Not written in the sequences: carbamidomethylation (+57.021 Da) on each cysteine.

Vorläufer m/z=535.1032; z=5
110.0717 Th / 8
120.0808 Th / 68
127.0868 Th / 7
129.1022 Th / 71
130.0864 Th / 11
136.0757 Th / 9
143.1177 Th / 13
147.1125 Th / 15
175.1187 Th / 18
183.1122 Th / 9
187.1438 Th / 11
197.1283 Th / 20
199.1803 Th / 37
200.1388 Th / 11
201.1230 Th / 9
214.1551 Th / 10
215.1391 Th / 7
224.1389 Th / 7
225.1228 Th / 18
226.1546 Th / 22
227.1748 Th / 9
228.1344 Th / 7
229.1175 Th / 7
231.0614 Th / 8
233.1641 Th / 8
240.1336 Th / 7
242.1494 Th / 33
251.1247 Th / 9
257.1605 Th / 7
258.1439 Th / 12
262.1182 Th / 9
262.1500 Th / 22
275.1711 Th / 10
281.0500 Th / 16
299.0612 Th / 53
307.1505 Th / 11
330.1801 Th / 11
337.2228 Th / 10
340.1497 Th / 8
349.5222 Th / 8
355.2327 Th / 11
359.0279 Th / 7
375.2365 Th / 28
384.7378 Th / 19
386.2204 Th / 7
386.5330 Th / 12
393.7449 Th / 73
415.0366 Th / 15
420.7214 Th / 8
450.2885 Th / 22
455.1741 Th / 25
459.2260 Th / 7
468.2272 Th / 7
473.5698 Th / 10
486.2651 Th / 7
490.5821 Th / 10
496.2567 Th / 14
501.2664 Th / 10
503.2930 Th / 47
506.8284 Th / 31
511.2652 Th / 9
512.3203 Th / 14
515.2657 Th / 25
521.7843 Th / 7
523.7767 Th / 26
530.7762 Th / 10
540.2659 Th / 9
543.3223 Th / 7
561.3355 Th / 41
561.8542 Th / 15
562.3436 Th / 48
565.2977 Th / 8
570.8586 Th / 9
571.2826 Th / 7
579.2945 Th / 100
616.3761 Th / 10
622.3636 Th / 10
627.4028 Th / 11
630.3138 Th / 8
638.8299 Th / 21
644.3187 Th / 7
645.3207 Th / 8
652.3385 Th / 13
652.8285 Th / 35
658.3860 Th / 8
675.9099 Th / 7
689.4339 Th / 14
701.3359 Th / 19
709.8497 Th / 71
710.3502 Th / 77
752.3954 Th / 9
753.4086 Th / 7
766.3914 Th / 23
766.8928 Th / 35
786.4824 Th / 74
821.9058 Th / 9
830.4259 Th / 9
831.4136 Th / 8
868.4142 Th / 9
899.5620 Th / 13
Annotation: 147.1125 -> y1, 275.1711 -> y2, 561.3355 -> y5, 689.4339 -> y6, 786.4824 -> y7, 393.7449 -> y7(2+), 899.5620 -> y8, 450.2885 -> y8(2+), 506.8284 -> y9(2+), 570.8586 -> y10(2+), 627.4028 -> y11(2+), 579.2945 -> b9(2+), 386.5330 -> b9(3+), 652.8285 -> b10(2+), 709.8497 -> b11(2+), 473.5698 -> b11(3+), 766.3914 -> b12(2+), 511.2652 -> b12(3+), 830.4259 -> b13(2+), 129.1022 -> y1-18, 130.0864 -> y1-17, 257.1605 -> y2-18, 258.1439 -> y2-17, 543.3223 -> y5-18, 384.7378 -> y7-18(2+), 561.8542 -> y10-18(2+), 562.3436 -> y10-17(2+), 675.9099 -> y12-17(2+), 644.3187 -> b10-17(2+), 701.3359 -> b11-17(2+), 821.9058 -> b13-17(2+), 199.1803 -> int IL-28, 200.1388 -> int AK, 214.1551 -> int LQ-28, 226.1546 -> int PK, 227.1748 -> int IL, 228.1344 -> int NL, 242.1494 -> int LQ, 262.1182 -> int FN, 355.2327 -> int LQI, 512.3203 -> int PKSAK, 120.0808 -> immonium F, 710.3502 -> b11(2+) 13C, 766.8928 -> b12(2+) 13C
Possible sequences: {"DKDRRNMLQFNLQILPKSAKQK": "99%"}
Mods: none
Chemical formula: C116H199N37O33S
Monoisotopic mass: 2670.4752 Da
Error: +1.7 ppm
Protein's organism: Homo sapiens
Neutral mass: 2670.480 Da
Residues whose order the peaks leave open: D1-Q9, S18-K20

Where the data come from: The sample material stems from Homo sapiens. Protease used: trypsin. Acquired with HCD fragmentation.